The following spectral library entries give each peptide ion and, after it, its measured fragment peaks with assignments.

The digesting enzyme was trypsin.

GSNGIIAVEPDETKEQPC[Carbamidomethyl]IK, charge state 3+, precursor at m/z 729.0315
m/z 169.133 (0.11) m/z 171.113 (0.14)
m/z 172.072 (0.09) m/z 173.127 (0.09)
m/z 175.119 (0.10) m/z 185.128 (0.20)
m/z 185.164 (0.13) m/z 201.123 (0.10)
m/z 229.117 (0.10) m/z 230.095 (0.14)
m/z 258.090 (0.45) m/z 276.134 (0.14)
m/z 284.196 (0.17)(int. GII) m/z 285.155 (0.13)(int. NGI)
m/z 301.130 (0.09) m/z 316.123 (0.29)(b4)
m/z 343.232 (0.09) m/z 366.177 (0.10)
m/z 384.185 (0.40) m/z 394.170 (0.11)
m/z 401.213 (0.29)(a5) m/z 411.198 (0.11)(b5-H2O)
m/z 412.183 (0.20)(b5-NH3) m/z 413.244 (0.09)
m/z 426.213 (0.09) m/z 429.209 (0.13)(b5)
m/z 454.211 (0.32) m/z 455.202 (0.09)
m/z 462.200 (0.14) m/z 472.195 (0.08)
m/z 510.727 (0.29) m/z 516.218 (0.20)
m/z 517.285 (0.29) m/z 551.263 (0.10)
m/z 559.252 (0.22) m/z 607.780 (0.47)
m/z 672.825 (1.00)(y11++) m/z 697.820 (0.15)
m/z 700.304 (0.14) m/z 720.331 (0.09)
m/z 723.346 (0.12) m/z 737.346 (0.25)(y12++)
m/z 774.381 (0.10)(y6) m/z 786.879 (0.29)(y13++)
m/z 822.400 (0.60)(y14++) m/z 826.343 (0.16)
m/z 828.365 (0.19) m/z 878.941 (0.77)(y15++)
m/z 902.482 (0.08)(y7) m/z 923.401 (0.21)
m/z 943.388 (0.18) m/z 944.366 (0.10)
m/z 1003.518 (0.13)(y8) m/z 1020.448 (0.23)
m/z 1117.504 (0.13) m/z 1125.496 (0.22)
m/z 1198.538 (0.09) m/z 1214.553 (0.58)
m/z 1217.546 (0.09) m/z 1224.558 (0.09)
m/z 1242.575 (0.14) m/z 1243.608 (0.17)
m/z 1344.644 (0.63)(y11) m/z 1473.683 (0.10)(y12)
Conf.: 99%

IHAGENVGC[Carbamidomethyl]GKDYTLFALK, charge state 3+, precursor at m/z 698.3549
m/z 147.113 (0.62)(y1) m/z 157.134 (0.54)
m/z 166.062 (0.48) m/z 166.086 (0.32)
m/z 171.113 (0.21) m/z 173.128 (0.13)
m/z 175.119 (0.20) m/z 185.128 (0.23)
m/z 199.108 (0.13) m/z 215.139 (0.15)
m/z 223.155 (0.20)(a2) m/z 234.123 (0.37)
m/z 244.165 (0.15) m/z 247.111 (0.20)
m/z 251.150 (1.00)(b2) m/z 253.093 (0.12)
m/z 260.197 (0.26)(y2) m/z 285.155 (0.15)
m/z 301.187 (0.29) m/z 322.187 (0.22)(b3)
m/z 328.150 (0.13) m/z 331.235 (0.16)(y3)
m/z 400.258 (0.37) m/z 478.301 (0.12)(y4)
m/z 588.233 (0.15) m/z 651.853 (0.17)
m/z 652.104 (0.24) m/z 660.335 (0.16)
m/z 660.660 (0.72)(y18+++) m/z 688.371 (0.12)
m/z 688.846 (0.24) m/z 689.364 (0.30)
m/z 755.376 (0.15) m/z 756.381 (0.24)
m/z 760.086 (0.13) m/z 793.397 (0.14)
m/z 836.446 (0.16) m/z 838.953 (0.14)
m/z 858.425 (0.13) m/z 868.501 (0.16)
m/z 868.798 (0.21) m/z 873.427 (0.13)
m/z 875.445 (0.12) m/z 886.442 (0.36)(y16++)
m/z 888.484 (0.15) m/z 889.496 (0.16)
m/z 891.442 (0.14) m/z 892.440 (0.15)
m/z 915.437 (0.12) m/z 916.445 (0.16)
m/z 921.957 (0.85)(y17++) m/z 932.487 (0.43)
m/z 934.454 (0.17) m/z 935.443 (0.14)
m/z 952.525 (0.13) m/z 953.995 (0.14)
m/z 970.525 (0.21)(y8) m/z 989.521 (0.18)
m/z 990.497 (0.12) m/z 1003.484 (0.15)
m/z 1027.527 (0.14) m/z 1120.550 (0.17)
m/z 1148.556 (0.20) m/z 1372.693 (0.20)(y12)
Conf.: 99%

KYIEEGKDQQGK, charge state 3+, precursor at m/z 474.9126
m/z 101.108 (0.02)(a1) m/z 102.055 (0.05)(Imm-E)
m/z 110.072 (0.02) m/z 129.102 (1.00)(y1-H2O)
m/z 130.086 (0.09)(y1-NH3) m/z 136.076 (0.12)(Imm-Y)
m/z 147.113 (0.18)(y1) m/z 173.129 (0.02)
m/z 175.119 (0.07) m/z 185.092 (0.02)
m/z 186.124 (0.11)(y2-H2O) m/z 204.134 (0.10)(y2)
m/z 215.139 (0.06)(int. IE-CO) m/z 218.151 (0.02)
m/z 240.135 (0.06) m/z 243.134 (0.06)(int. IE)
m/z 247.145 (0.07) m/z 249.160 (0.23)(int. YI-CO)
m/z 275.140 (0.05)(b2-NH3) m/z 277.155 (0.08)(int. YI)
m/z 292.166 (0.03)(b2) m/z 312.180 (0.02)
m/z 332.195 (0.02)(y3) m/z 363.199 (0.02)
m/z 380.699 (0.10)(y7++) m/z 401.704 (0.02)
m/z 402.707 (0.02) m/z 406.195 (0.02)(int. YIE)
m/z 418.231 (0.02) m/z 425.213 (0.02)
m/z 429.199 (0.02)(int. IEEG) m/z 436.219 (0.05)(y8-H2O++)
m/z 443.215 (0.12) m/z 443.723 (0.05)
m/z 445.222 (0.05)(y8++) m/z 460.251 (0.04)(y4)
m/z 463.895 (0.02) m/z 465.252 (0.23)
m/z 466.734 (0.03) m/z 469.237 (0.21)(prec-NH3+++)
m/z 500.258 (0.02) m/z 500.740 (0.13)(y9-H2O++)
m/z 509.744 (0.08)(y9++) m/z 534.289 (0.02)(b4)
m/z 541.231 (0.02) m/z 546.282 (0.02)
m/z 558.258 (0.02)(y5-NH3) m/z 566.284 (0.22)(y10++)
m/z 575.276 (0.20)(y5) m/z 619.789 (0.02)
m/z 633.373 (0.02) m/z 639.314 (0.03)
m/z 647.319 (0.02) m/z 647.817 (0.26)(y11++)
m/z 655.356 (0.02) m/z 663.337 (0.02)(b5)
m/z 672.312 (0.02) m/z 703.345 (0.02)
m/z 720.367 (0.02) m/z 748.381 (0.02)
m/z 760.393 (0.07)(y7) m/z 889.436 (0.07)(y8)
m/z 1000.468 (0.02)(y9-H2O) m/z 1018.476 (0.16)(y9)
Conf.: 99%

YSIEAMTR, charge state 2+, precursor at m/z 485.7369
m/z 70.066 (0.15) m/z 72.081 (0.27)
m/z 74.061 (0.06)(Imm-T) m/z 84.045 (0.07)(Imm-E-H2O)
m/z 84.081 (0.14) m/z 86.097 (1.00)(Imm-L/I)
m/z 101.071 (0.07) m/z 102.056 (0.05)(Imm-E)
m/z 104.053 (0.05)(Imm-M) m/z 110.071 (0.08)
m/z 120.081 (0.21) m/z 129.102 (0.24)
m/z 130.086 (0.06) m/z 136.075 (0.86)(Imm-Y)
m/z 143.117 (0.03) m/z 147.113 (0.11)
m/z 157.133 (0.04) m/z 158.092 (0.03)(y1-NH3)
m/z 159.092 (0.04) m/z 173.128 (0.24)(int. SI-CO)
m/z 175.119 (0.18)(y1) m/z 178.086 (0.04)
m/z 183.113 (0.03)(int. SI-H2O) m/z 183.148 (0.04)
m/z 185.165 (0.16) m/z 187.144 (0.03)
m/z 197.128 (0.03) m/z 199.180 (0.04)
m/z 200.139 (0.03) m/z 201.123 (0.10)(int. SI)
m/z 213.159 (0.07) m/z 215.139 (0.07)(int. IE-CO)
m/z 216.098 (0.03) m/z 221.128 (0.03)
m/z 223.107 (0.21)(a2) m/z 227.102 (0.03)
m/z 233.092 (0.05)(b2-H2O) m/z 233.165 (0.04)
m/z 235.144 (0.03) m/z 237.123 (0.04)
m/z 243.133 (0.06)(int. IE) m/z 244.166 (0.03)
m/z 251.102 (0.14)(b2) m/z 260.197 (0.04)
m/z 276.163 (0.03)(y2) m/z 317.158 (0.04)
m/z 328.694 (0.03) m/z 333.185 (0.04)
m/z 346.176 (0.03)(b3-H2O) m/z 361.200 (0.03)
m/z 407.206 (0.06)(y3) m/z 478.243 (0.22)(y4)
m/z 496.249 (0.14) m/z 498.285 (0.12)
m/z 547.817 (0.03) m/z 556.320 (0.03)
m/z 556.806 (0.05) m/z 607.286 (0.26)(y5)
m/z 609.338 (0.10) m/z 620.832 (0.05)
m/z 720.371 (0.18)(y6) m/z 756.404 (0.04)
m/z 768.381 (0.03) m/z 807.401 (0.13)(y7)
Conf.: 99%

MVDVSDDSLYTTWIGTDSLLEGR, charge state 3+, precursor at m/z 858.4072
m/z 199.181 (0.09)(int. LL-CO) m/z 201.123 (0.04)(int. SL)
m/z 203.121 (0.22)(a2) m/z 215.139 (0.04)
m/z 227.175 (0.06)(int. LL) m/z 230.077 (0.10)
m/z 231.117 (0.10)(b2) m/z 232.141 (0.13)(y2)
m/z 272.177 (0.05) m/z 288.133 (0.04)(int. TW)
m/z 342.204 (0.08) m/z 343.161 (0.14)
m/z 346.143 (0.16)(b3) m/z 361.184 (0.10)(y3)
m/z 417.215 (0.04)(a4) m/z 445.211 (0.06)(b4)
m/z 474.271 (0.09)(y4) m/z 578.274 (0.04)
m/z 622.278 (0.04) m/z 646.278 (0.03)
m/z 649.306 (0.04) m/z 651.331 (0.03)
m/z 674.384 (0.18)(y6) m/z 789.412 (0.09)(y7)
m/z 790.402 (0.06) m/z 831.331 (0.04)
m/z 849.341 (0.04) m/z 890.457 (0.16)(y8)
m/z 895.373 (0.04) m/z 925.449 (0.06)
m/z 926.451 (0.07) m/z 929.472 (0.11)(y9-H2O)
m/z 930.460 (0.06)(y9-NH3) m/z 944.401 (0.06)(b9-H2O)
m/z 947.480 (1.00)(y9) m/z 962.405 (0.08)(b9)
m/z 979.503 (0.04) m/z 996.491 (0.06)
m/z 997.497 (0.07) m/z 998.483 (0.04)
m/z 1042.566 (0.05)(y10-H2O) m/z 1060.564 (0.37)(y10)
m/z 1125.478 (0.07)(b10) m/z 1127.496 (0.05)
m/z 1128.534 (0.07) m/z 1139.610 (0.04)
m/z 1142.565 (0.03) m/z 1199.572 (0.07)
m/z 1212.638 (0.19) m/z 1225.645 (0.05)
m/z 1226.637 (0.07) m/z 1227.609 (0.04)
m/z 1246.646 (0.11)(y11) m/z 1291.555 (0.05)
m/z 1309.556 (0.04)(b12-H2O) m/z 1327.599 (0.04)
m/z 1328.614 (0.06) m/z 1347.685 (0.04)(y12)
m/z 1348.672 (0.03) m/z 1372.670 (0.06)
m/z 1373.693 (0.07) m/z 1448.744 (0.04)(y13)
m/z 1488.744 (0.10) m/z 1489.721 (0.03)
Conf.: 99%